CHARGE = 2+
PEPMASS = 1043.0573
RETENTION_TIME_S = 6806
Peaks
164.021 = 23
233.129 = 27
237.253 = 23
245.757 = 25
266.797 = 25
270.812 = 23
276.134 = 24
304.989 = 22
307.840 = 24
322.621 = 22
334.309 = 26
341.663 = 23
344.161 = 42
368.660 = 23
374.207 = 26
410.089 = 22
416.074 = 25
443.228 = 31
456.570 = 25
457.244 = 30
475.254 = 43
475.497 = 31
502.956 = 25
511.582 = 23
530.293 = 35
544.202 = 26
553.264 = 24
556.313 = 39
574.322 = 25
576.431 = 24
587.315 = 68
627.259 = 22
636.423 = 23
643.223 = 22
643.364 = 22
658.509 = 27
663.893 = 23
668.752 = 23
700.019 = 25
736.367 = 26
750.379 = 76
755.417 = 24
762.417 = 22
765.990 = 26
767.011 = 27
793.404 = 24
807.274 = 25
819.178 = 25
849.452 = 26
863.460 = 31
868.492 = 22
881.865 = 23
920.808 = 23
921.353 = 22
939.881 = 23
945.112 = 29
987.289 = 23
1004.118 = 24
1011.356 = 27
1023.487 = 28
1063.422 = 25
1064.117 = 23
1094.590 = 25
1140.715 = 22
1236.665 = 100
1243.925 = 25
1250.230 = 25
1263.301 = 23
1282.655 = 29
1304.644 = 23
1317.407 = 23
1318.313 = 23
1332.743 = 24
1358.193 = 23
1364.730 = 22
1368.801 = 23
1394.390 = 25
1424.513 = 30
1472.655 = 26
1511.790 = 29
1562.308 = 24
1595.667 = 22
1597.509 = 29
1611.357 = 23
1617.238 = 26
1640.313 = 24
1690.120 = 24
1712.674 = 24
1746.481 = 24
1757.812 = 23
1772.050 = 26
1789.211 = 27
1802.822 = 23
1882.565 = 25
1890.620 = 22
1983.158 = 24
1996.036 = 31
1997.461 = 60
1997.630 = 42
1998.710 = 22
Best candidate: LPYTVFQPLYIYGPNTAK, probability 0.99
PTMs: none | Molecular formula: C102H149N21O26 | Calculated monoisotopic mass: 2084.0983 Da | Matched intensity: 21% | Backbone bonds with an ion: 9 of 17 | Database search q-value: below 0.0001 | Order not fixed by the main ion series: L1-Y3, P8-Y10, P14-K18
Identified fragments: 374.207 -> b3 | 457.244 -> b4-H2O | 475.254 -> b4 | 530.293 -> y5 | 556.313 -> b5-H2O | 574.322 -> b5 | 587.315 -> y6 | 736.367 -> internal-PYTVFQ | 750.379 -> y7 | 849.452 -> b7 | 863.460 -> y8 | 1236.665 -> y11 | 1364.730 -> y12 | 1511.790 -> y13

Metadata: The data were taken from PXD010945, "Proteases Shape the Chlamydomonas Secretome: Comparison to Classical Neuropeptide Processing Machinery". The sample is from Chlamydomonas reinhardtii. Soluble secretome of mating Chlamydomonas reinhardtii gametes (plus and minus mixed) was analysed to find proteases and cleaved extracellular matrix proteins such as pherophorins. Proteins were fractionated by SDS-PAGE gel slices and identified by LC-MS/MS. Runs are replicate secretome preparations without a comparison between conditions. Sample details: material: soluble secretome of mating gametes; extract: SDS-PAGE gel slice, tryptic digest. Protein digestion was performed with trypsin. The data come from Orbitrap Fusion.